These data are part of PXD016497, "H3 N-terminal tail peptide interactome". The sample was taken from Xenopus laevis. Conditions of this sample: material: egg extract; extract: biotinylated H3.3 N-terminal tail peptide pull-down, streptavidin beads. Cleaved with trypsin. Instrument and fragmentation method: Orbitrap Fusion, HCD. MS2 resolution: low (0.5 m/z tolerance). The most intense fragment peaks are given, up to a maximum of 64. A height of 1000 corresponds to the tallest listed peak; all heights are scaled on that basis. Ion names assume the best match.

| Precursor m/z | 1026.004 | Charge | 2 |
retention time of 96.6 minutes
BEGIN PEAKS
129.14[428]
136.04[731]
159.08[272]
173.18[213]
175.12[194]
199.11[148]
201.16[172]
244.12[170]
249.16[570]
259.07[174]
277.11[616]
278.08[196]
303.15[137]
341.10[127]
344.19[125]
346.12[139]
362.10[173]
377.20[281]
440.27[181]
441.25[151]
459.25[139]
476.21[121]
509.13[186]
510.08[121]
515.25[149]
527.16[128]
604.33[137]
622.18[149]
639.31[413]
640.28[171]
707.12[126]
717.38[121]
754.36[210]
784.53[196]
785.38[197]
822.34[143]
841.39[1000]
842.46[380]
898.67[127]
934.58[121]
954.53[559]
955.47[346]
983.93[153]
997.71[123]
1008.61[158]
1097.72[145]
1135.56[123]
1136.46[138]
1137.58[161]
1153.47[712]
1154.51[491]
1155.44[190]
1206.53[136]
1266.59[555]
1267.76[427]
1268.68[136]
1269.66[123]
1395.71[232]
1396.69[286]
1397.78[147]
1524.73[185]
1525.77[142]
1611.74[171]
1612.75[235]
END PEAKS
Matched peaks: 175.12 y1 | 249.16 a2 | 259.07 b2-H2O or y2-NH3 | 277.11 b2 | 377.20 y3 | 440.27 b3 | 459.25 y4-NH3 | 476.21 y4 | 509.13 b4-H2O | 527.16 b4 | 639.31 y5 | 640.28 y5+i | 754.36 y6 | 785.38 b6 | 841.39 y7 | 842.46 y7+i | 954.53 y8 | 955.47 y8+i | 1135.56 y10-H2O | 1153.47 y10 | 1154.51 y10+i | 1266.59 y11 | 1267.76 y11+i | 1395.71 y12 | 1524.73 y13 | 1525.77 y13+i | 1611.74 y14
Candidate: YLYSEELQAISDYVTTR [confident]
Modifications: none; Elemental formula: C92H139N21O32; Matched intensity: 57%; Cleavages seen: 13 of 16; Neutral mass: 2049.993 Da